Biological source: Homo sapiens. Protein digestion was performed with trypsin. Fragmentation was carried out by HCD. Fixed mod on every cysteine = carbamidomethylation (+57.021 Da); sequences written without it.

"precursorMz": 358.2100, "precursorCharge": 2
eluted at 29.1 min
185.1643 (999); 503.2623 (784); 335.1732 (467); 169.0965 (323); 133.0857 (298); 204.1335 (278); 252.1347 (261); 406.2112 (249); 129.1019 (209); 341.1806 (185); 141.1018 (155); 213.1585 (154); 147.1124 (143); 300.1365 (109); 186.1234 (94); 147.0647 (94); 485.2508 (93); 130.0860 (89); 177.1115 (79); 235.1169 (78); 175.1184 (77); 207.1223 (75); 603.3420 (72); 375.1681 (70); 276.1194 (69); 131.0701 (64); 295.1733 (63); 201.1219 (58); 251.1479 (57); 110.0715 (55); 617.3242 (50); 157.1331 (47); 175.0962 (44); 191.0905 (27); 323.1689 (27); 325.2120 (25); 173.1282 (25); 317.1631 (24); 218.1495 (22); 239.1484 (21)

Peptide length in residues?
Its length is 7 residues.

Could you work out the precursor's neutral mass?
The expression (m/z − 1.00728) × 2 evaluates to 714.405 Da.

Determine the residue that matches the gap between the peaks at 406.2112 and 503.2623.
For a gap of 97.0511, the match is proline (P), with residue mass 97.0528.

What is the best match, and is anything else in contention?
VIPAMGK (99%)

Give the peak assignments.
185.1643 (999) [a2+]; 503.2623 (784) [y5+]; 335.1732 (467) [y3+]; 169.0965 (323) [int(PA)]; 133.0857 (298) [none]; 204.1335 (278) [y2+]; 252.1347 (261) [y5++]; 406.2112 (249) [y4+]; 129.1019 (209) [y1-H2O+]; 341.1806 (185) [none]; 141.1018 (155) [int(PA-CO)]; 213.1585 (154) [b2+]; 147.1124 (143) [y1+]; 300.1365 (109) [int(PAM)]; 186.1234 (94) [y2-H2O+]; 147.0647 (94) [none]; 485.2508 (93) [none]; 130.0860 (89) [y1-NH3+]; 177.1115 (79) [none]; 235.1169 (78) [none]; 175.1184 (77) [none]; 207.1223 (75) [none]; 603.3420 (72) [none]; 375.1681 (70) [none]; 276.1194 (69) [none]; 131.0701 (64) [none]; 295.1733 (63) [none]; 201.1219 (58) [none]; 251.1479 (57) [none]; 110.0715 (55) [none]; 617.3242 (50) [none]; 157.1331 (47) [none]; 175.0962 (44) [none]; 191.0905 (27) [none]; 323.1689 (27) [none]; 325.2120 (25) [none]; 173.1282 (25) [none]; 317.1631 (24) [y3-H2O+]; 218.1495 (22) [none]; 239.1484 (21) [none]

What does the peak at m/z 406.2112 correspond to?
The ion observed at m/z 406.2112 is y4+. It represents the last 4 residues (AMGK), charge 1+.

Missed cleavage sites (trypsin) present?
No, none.